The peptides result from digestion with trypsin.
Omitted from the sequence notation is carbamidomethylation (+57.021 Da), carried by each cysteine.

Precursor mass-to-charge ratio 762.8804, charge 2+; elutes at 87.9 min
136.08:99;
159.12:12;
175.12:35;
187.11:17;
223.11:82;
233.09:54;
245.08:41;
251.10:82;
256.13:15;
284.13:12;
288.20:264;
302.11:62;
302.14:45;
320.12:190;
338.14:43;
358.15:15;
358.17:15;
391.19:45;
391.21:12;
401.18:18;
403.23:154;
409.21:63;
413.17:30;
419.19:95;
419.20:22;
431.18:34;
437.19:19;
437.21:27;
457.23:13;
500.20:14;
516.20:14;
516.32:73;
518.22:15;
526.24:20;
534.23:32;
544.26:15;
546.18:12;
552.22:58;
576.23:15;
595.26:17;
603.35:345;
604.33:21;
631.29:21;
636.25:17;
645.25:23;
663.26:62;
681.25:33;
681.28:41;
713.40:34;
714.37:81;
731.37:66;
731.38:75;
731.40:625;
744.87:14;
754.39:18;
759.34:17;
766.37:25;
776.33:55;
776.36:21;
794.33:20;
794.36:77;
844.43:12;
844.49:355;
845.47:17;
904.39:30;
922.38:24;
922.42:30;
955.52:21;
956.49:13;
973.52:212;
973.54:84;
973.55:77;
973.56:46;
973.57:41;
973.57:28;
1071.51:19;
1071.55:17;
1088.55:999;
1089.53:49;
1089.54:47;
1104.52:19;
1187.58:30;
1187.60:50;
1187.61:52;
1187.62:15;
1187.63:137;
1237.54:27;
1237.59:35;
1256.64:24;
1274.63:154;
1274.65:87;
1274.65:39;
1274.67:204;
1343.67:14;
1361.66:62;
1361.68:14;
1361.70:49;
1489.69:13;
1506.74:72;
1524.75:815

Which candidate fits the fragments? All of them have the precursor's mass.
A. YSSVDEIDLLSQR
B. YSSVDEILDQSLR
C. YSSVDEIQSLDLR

The answer is C. Match counts for b and y ions: 14 for A, 16 for B and 20 for C.

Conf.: confident, 99%
Annotated peaks: 175.12: y1+, 288.20: y2+, 403.23: y3+, 516.32: y4+, 603.35: y5+, 731.40: y6+, 844.49: y7+, 973.54: y8+, 1088.55: y9+, 1187.62: y10+, 1274.65: y11+, 1361.68: y12+, 251.10: b2+, 338.14: b3+, 437.21: b4+, 552.22: b5+, 681.28: b6+, 794.36: b7+, 922.42: b8+, 1237.54: b11+, 713.40: y6-H2O+, 714.37: y6-NH3+, 955.52: y8-H2O+, 956.49: y8-NH3+, 1071.51: y9-NH3+, 1256.64: y11-H2O+, 1343.67: y12-H2O+, 233.09: b2-H2O+, 320.12: b3-H2O+, 419.19: b4-H2O+, 534.23: b5-H2O+, 663.26: b6-H2O+, 776.33: b7-H2O+, 904.39: b8-H2O+, 1104.52: b10-H2O+, 223.11: a2+, 409.21: a4+, 766.37: a7+, 1524.75: precursor+, 187.11: internal SV, 245.08: internal DE, 302.14: internal SVD, 431.18: internal SVDE, 457.23: internal VDEI, 136.08: Imm-Y